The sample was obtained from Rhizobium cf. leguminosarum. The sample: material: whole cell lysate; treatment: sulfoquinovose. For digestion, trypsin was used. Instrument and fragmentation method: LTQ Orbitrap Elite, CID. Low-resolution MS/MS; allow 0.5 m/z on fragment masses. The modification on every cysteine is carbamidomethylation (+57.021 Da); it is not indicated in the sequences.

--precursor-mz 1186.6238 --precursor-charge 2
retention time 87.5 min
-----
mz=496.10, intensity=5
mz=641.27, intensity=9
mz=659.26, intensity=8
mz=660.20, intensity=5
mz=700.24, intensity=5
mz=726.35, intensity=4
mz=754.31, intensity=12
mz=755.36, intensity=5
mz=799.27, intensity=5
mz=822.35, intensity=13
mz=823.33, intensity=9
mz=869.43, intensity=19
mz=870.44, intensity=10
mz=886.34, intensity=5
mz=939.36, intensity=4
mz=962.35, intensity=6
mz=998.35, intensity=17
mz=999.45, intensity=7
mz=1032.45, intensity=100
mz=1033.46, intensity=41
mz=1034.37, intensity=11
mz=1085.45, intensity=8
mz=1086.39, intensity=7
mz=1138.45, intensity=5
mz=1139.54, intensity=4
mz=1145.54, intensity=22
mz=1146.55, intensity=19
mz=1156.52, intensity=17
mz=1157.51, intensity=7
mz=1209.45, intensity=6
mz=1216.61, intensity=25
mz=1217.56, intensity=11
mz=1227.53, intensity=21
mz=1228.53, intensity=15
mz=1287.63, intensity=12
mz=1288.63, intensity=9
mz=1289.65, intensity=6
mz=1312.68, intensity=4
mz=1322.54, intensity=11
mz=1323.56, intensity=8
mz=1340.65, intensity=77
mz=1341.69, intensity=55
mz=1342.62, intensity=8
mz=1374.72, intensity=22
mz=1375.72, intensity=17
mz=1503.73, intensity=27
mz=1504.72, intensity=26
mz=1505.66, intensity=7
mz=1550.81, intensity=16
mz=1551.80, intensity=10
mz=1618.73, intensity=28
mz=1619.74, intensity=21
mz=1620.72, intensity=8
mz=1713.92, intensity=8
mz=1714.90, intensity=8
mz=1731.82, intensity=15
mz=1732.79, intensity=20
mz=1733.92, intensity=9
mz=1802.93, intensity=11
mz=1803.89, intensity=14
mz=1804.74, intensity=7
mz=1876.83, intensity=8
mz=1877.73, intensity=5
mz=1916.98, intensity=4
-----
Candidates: {"KAEQLALDESAALPIYYYVSK": "very high"}
Modifications: none; Chemical formula: C110H170N24O34; Calculated mass: 2371.2311 Da; Bonds covered: 12 of 20; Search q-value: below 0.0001; Measured neutral mass: 2371.233 Da; Residues the ladder does not order: K1-L5, P14-I15, Y18-K21
Explained peaks: 1032.45 [y8], 1340.65 [b13], 1341.69 [b13 iso1], 1033.46 [y8 iso1], 1618.73 [y14], 1503.73 [y13], 1504.72 [y13 iso1], 1216.61 [y10], 1145.54 [y9], 1374.72 [y12], 1619.74 [y14 iso1], 1227.53 [b12], 1732.79 [y15 iso1], 1146.55 [y9 iso1], 869.43 [b8], 1156.52 [b11], 1375.72 [y12 iso1], 998.35 [b9], 1550.81 [b15], 1228.53 [b12 iso1], 1731.82 [y15], 1803.89 [y16 iso1], 822.35 [y6], 754.31 [b7], 1287.63 [y11], 1802.93 [y16], 1217.56 [y10 iso1], 1322.54 [b13-H2O], 870.44 [b8 iso1], 1551.80 [b15 iso1], 1288.63 [y11 iso1], 823.33 [y6 iso1], 641.27 [b6], 1085.45 [b10], 1323.56 [b13-H2O iso1], 659.26 [y5], 1876.83 [b17], 1713.92 [b16], 999.45 [b9 iso1], 1157.51 [b11 iso1], 1086.39 [b10 iso1], 1209.45 [b12-H2O], 1138.45 [b11-H2O], 1877.73 [b17 iso1], 755.36 [b7 iso1], 496.10 [y4], 726.35 [a7], 1312.68 [a13]